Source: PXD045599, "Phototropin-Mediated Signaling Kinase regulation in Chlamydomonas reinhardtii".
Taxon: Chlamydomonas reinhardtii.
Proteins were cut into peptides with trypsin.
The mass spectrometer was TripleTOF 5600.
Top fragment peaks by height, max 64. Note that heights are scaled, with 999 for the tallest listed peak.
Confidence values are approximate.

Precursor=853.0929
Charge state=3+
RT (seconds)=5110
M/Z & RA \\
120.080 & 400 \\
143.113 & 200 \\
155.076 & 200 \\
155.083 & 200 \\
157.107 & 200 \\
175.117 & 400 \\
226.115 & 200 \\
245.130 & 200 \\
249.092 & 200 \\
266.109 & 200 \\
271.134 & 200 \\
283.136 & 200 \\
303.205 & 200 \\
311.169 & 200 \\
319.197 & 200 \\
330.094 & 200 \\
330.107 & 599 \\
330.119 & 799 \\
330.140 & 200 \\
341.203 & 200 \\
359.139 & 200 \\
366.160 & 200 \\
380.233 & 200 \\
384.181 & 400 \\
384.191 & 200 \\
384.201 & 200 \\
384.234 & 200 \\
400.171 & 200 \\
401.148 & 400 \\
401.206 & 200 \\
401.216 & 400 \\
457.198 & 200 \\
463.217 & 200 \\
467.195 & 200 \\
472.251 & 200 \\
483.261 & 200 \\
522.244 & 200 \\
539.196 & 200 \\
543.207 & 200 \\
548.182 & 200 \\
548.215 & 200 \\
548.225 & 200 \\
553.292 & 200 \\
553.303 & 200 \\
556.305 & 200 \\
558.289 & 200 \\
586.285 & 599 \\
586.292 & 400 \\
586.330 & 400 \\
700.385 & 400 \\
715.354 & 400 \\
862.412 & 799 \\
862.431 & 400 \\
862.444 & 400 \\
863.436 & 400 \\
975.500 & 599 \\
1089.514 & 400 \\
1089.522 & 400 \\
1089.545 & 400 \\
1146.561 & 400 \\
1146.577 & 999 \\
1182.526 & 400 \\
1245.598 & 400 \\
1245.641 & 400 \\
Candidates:
1. QAM(+15.99)AFLYDKDLVGNLFENAPER (0.90)
Mass error: +9.8 ppm
Bonds covered: 9 of 21
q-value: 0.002
From protein: Large ribosomal subunit protein bL17c (CHLRE_02g108850v5, A8I3M4)
Precursor neutral mass: 2556.257 Da
Residues the ladder does not order: Q1-L11, F16-E17, P20-E21
Assignments:
- 175.12: y1
- 401.22: y3
- 472.25: y4
- 586.29: y5
- 862.41: y7
- 975.50: y8
- 1089.52: y9
- 1146.56: y10
- 1245.64: y11
- 384.19: y3-NH3
- 330.11: b3-NH3
- 400.17: b4-H2O
- 401.15: b4-NH3
- 548.22: b5-NH3
- 1182.53: b10-NH3
- 120.08: Imm-F